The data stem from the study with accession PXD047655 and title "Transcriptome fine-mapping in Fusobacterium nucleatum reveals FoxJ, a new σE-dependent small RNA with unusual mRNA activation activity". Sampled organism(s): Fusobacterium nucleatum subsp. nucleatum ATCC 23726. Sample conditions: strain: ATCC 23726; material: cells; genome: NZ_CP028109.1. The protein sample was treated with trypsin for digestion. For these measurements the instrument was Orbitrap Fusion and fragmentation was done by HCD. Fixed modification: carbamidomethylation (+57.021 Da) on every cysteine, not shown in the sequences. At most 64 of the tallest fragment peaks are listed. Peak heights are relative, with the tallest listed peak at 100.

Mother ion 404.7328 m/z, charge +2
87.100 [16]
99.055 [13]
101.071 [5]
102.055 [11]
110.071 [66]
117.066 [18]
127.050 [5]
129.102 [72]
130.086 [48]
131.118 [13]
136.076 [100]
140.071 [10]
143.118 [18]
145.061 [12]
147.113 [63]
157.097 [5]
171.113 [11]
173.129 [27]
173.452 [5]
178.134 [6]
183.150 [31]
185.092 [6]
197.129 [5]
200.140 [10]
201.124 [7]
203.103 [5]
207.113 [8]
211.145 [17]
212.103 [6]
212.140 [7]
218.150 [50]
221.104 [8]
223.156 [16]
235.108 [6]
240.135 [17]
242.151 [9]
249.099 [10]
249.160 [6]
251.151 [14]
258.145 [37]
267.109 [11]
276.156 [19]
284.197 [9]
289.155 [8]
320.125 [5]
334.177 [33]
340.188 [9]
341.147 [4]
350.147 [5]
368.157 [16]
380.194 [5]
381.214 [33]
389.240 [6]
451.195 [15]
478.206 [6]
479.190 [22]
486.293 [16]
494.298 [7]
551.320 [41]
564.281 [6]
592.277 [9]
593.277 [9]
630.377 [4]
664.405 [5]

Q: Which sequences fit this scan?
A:
1. GSLGLYAK: 0.99

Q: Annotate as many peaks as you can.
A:
- a2, 117.066
- b2-18, 127.050
- y1-18, 129.102
- y1-17, 130.086
- Imm-Y, 136.076
- int LG-28, 143.118
- b2, 145.061
- y1, 147.113
- int LG, 171.113
- y2-18, 200.140
- y2-17, 201.124
- int YA-28, 207.113
- y2, 218.150
- int YA, 235.108
- b3-18, 240.135
- b3, 258.145
- int LGL, 284.197
- int GLY, 334.177
- y3, 381.214
- y4, 494.298
- y5, 551.320
- y6, 664.405

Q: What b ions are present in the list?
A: b2 and b3.

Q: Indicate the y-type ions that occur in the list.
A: y1, y2, y3, y4, y5 and y6.